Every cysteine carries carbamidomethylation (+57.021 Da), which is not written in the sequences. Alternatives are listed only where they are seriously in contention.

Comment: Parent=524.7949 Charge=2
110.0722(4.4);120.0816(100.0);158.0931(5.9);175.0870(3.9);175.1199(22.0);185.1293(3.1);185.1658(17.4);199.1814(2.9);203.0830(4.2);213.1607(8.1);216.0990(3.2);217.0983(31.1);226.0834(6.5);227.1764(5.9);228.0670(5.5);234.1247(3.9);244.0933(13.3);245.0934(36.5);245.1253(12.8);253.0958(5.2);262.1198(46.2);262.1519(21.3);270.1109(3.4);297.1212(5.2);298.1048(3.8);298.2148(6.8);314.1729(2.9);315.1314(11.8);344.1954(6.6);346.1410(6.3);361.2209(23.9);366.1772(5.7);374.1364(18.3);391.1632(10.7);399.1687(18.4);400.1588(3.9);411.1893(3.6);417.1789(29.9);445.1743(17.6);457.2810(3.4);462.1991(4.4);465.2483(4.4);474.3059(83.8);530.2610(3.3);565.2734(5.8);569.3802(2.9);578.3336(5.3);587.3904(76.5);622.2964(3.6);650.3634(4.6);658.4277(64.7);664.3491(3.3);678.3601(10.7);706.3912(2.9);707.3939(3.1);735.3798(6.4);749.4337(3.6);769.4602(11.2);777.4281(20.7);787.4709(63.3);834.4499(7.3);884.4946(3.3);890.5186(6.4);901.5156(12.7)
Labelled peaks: 175.12 -> y1 +R, 262.15 -> y2 +S, 361.22 -> y3 +V, 474.31 -> y4 +L, 587.39 -> y5 +I, 658.43 -> y6 +A, 787.47 -> y7 +Q(+0.98), 901.52 -> y8 +N, 262.12 -> b2 +FN, 391.16 -> b3 +Q(+0.98), 462.20 -> b4 +A, 158.09 -> y1-17, 245.13 -> y2-17, 344.20 -> y3-17, 457.28 -> y4-17, 569.38 -> y5-18, 769.46 -> y7-18, 884.49 -> y8-17, 245.09 -> b2-17, 374.14 -> b3-17, 445.17 -> b4-17, 234.12 -> a2, 185.13 -> int. AI, 185.17 -> int. LV-28, 199.18 -> int. IL-28, 213.16 -> int. LV, 216.10 -> int. NQ(+0.98)-28, 227.18 -> int. IL, 244.09 -> int. NQ(+0.98), 298.21 -> int. AIL, 314.17 -> int. Q(+0.98)AI, 315.13 -> int. NQ(+0.98)A, 120.08 -> Imm-F
Top candidate: FNQ(+0.98)AILVSR 0.99
Formula: C47H77N13O14
Calculated monoisotopic mass: 1047.5713 Da
Explained intensity: 76%
Species: Homo sapiens
Order not shown by the fragments: none

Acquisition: Sample species: Homo sapiens. Protein digestion was performed with trypsin. MS/MS fragmentation: HCD.